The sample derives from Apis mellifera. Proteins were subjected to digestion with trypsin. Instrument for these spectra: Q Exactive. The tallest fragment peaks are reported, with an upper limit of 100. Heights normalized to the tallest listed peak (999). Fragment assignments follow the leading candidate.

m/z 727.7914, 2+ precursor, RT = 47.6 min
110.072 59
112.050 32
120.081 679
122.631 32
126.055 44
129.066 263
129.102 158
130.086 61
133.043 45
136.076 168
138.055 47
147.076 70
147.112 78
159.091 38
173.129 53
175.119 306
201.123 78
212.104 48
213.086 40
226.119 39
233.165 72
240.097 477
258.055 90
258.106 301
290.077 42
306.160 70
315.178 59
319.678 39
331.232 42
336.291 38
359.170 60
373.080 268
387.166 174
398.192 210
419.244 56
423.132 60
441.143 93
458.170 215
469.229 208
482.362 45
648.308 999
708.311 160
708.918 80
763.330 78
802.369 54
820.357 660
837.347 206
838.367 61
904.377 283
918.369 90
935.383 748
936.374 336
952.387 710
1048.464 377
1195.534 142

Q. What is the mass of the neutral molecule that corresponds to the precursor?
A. Taking the proton mass 1.00728 off the m/z and then multiplying by 2 gives 1453.568 Da.

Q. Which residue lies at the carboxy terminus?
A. R = arginine.

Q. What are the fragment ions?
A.
| m/z | ion |
|---|---|
| 175.119 | y1 |
| 306.160 | y2 |
| 419.244 | y3 |
| 708.311 | y5 |
| 952.387 | y7 |
| 258.055 | b2-NH3 |
| 373.080 | b3-NH3 |
| 133.043 | a1 |

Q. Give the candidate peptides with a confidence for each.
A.
1) C[Carbamidomethyl]NDIDEC[Carbamidomethyl]EIMR | 99%

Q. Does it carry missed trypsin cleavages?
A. No missed cleavages.